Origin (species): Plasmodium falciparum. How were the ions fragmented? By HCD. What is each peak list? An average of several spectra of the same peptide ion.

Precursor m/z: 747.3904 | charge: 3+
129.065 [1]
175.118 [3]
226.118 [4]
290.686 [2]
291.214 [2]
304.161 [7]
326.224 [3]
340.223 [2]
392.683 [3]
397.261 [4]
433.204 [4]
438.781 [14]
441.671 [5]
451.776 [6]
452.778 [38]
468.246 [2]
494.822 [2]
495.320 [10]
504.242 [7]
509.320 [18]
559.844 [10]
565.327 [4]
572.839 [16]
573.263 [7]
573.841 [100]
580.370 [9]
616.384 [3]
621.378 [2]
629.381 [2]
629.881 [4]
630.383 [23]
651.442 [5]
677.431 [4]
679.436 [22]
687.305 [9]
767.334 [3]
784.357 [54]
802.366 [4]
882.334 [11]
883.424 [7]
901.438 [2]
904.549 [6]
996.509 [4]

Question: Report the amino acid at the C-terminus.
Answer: The residue is arginine (R).

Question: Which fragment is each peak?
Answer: 175.118 y1, 226.118 PQ internal, 290.686 b2(2+), 304.161 y2, 340.223 b3(2+), 392.683 y7-H3PO4(2+), 433.204 y3, 441.671 y7(2+), 452.778 b5(2+), 468.246 PQLE internal, 504.242 y4, 509.320 b6(2+), 565.327 b7-NH3(2+), 573.263 y5-H3PO4, 573.841 b7(2+), 580.370 b2, 621.378 b8-H2O(2+), 630.383 b8(2+), 651.442 a3, 679.436 b3, 687.305 y6-H3PO4, 784.357 y7-H3PO4, 882.334 y7, 883.424 y8-H3PO4, 904.549 b5, 996.509 y9-H3PO4

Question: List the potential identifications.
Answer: (+144.10)-YK(+144.10)VPQLEIVPNS(+79.97)AEER
ID confidence: 99%